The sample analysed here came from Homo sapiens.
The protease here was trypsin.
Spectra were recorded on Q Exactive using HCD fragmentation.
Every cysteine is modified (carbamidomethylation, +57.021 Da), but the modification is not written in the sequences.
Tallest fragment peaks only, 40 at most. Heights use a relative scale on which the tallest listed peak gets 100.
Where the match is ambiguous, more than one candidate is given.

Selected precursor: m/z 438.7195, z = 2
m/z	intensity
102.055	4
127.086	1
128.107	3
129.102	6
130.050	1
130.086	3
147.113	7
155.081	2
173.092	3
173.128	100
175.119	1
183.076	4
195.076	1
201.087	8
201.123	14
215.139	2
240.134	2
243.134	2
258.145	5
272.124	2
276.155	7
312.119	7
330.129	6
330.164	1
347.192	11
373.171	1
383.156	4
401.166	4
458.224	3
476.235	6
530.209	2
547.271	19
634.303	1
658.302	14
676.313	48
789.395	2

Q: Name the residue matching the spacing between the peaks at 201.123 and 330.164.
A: The spacing of 129.041 matches glutamate (E), whose residue mass is 129.043.

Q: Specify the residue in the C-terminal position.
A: Lysine [K].

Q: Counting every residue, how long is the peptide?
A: Length: 8 residues.

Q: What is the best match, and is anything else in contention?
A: {"SLEAQ(+0.98)AEK": "99%"}

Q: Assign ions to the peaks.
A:
- a2, 173.128
- y6, 676.313
- y5, 547.271
- y6-18, 658.302
- b2, 201.123
- y3, 347.192
- internal-EA, 201.087
- internal-EAQ(+0.98)-18, 312.119
- y1, 147.113
- y2, 276.155
- internal-EAQ(+0.98), 330.129
- y1-18, 129.102
- y4, 476.235
- y2-18, 258.145
- imm E, 102.055
- internal-EAQ(+0.98)A, 401.166
- internal-EA-18, 183.076
- y4-18, 458.224
- y1-17, 130.086
- internal-EA-28, 173.092
- internal-AQ(+0.98)A, 272.124
- internal-LE-28, 215.139
- y7, 789.395
- internal-LE, 243.134
- b3, 330.164

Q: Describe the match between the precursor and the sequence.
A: +0.9 ppm, based on a calculated m/z of 438.7191.